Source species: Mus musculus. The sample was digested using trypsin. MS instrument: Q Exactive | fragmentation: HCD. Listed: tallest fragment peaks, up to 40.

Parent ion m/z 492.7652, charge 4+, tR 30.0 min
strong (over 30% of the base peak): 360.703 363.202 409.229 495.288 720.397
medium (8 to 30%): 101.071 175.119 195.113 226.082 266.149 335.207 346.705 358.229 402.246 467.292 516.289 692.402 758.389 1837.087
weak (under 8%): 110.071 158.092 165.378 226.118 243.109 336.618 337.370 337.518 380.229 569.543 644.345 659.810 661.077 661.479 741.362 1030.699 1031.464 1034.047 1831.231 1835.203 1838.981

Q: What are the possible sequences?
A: [+229.1629]-QHPQPPPAQNQNQVR
P(correct): 0.99

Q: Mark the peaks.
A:
b4++	360.703
b5++	409.229
b4	720.397
b2	495.288
int PPPA	363.202
y1	175.119
y4	516.289
Q immonium	101.071
y6	758.389
b1	358.229
y3	402.246
a4	692.402
int PP	195.113
a2	467.292
int PPA	266.149
y5	644.345
int PQ	226.118
y6-NH3	741.362
y1-NH3	158.092
int QN	243.109
H immonium	110.071

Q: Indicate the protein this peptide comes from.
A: Zyxin (Zyx, Q62523), residues 321 to 335.